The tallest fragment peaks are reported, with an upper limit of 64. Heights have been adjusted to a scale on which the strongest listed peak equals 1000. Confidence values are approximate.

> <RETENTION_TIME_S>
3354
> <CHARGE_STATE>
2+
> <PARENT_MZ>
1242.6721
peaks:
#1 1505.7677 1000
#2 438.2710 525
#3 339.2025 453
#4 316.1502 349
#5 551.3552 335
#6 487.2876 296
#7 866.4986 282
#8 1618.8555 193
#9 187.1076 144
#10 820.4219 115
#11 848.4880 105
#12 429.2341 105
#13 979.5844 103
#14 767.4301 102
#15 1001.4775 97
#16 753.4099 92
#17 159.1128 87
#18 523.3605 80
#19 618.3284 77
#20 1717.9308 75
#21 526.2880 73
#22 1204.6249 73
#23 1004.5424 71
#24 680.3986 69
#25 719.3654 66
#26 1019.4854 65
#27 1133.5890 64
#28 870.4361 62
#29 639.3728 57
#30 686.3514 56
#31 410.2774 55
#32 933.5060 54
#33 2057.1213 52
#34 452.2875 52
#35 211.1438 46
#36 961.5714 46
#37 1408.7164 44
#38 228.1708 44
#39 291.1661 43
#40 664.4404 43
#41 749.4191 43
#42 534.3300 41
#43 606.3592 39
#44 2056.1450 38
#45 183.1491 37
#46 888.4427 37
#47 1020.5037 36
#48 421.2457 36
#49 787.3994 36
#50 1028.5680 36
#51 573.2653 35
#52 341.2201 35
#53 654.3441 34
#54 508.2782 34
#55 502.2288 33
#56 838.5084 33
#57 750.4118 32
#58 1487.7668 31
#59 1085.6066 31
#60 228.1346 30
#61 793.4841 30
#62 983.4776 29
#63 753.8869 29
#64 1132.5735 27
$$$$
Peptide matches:
- SVELPLQVIPGFAEALTTMPVGSK: 99%
Chemical formula: C113H186N26O34S
Theoretical neutral mass: 2483.3345 Da
Error: -2.0 ppm
Explained intensity: 81%
Cleavages seen: 17 of 23
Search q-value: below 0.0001
Protein's organism: Akkermansia muciniphila
Neutral mass: 2483.330 Da
Order not shown by the fragments: S1-V2, G11-F12, P20-V21, G22-K24
Interpreted peaks:
| m/z | ion |
|---|---|
| 291.1661 | y3+ |
| 487.2876 | y5+ |
| 618.3284 | y6+ |
| 820.4219 | y8+ |
| 933.5060 | y9+ |
| 1004.5424 | y10+ |
| 1133.5890 | y11+ |
| 1204.6249 | y12+ |
| 1408.7164 | y14+ |
| 1505.7677 | y15+ |
| 1618.8555 | y16+ |
| 1717.9308 | y17+ |
| 1028.5680 | y20++ |
| 187.1076 | b2+ |
| 316.1502 | b3+ |
| 429.2341 | b4+ |
| 526.2880 | b5+ |
| 639.3728 | b6+ |
| 767.4301 | b7+ |
| 866.4986 | b8+ |
| 979.5844 | b9+ |
| 1487.7668 | y15-H2O+ |
| 508.2782 | b5-H2O+ |
| 749.4191 | b7-H2O+ |
| 848.4880 | b8-H2O+ |
| 961.5714 | b9-H2O+ |
| 159.1128 | a2+ |
| 838.5084 | a8+ |
| 183.1491 | internal LP-CO |
| 211.1438 | internal LP |
| 228.1346 | internal QV |
| 339.2025 | internal PLQ |
| 341.2201 | internal LQV |
| 438.2710 | internal PLQV |
| 452.2875 | internal LPLQ |
| 502.2288 | internal PGFAE |
| 551.3552 | internal PLQVI |
| 573.2653 | internal PGFAEA |

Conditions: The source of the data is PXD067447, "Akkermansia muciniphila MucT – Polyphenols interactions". The sample analysed here came from Akkermansia muciniphila ATCC BAA-835. Sample details: strain: MucT (ATCC BAA-835); material: cells; medium: basal medium; treatment: vehicle control; time: 21 h. Protease used: trypsin. The spectra come from Orbitrap Exploris 480, and fragmentation was by HCD.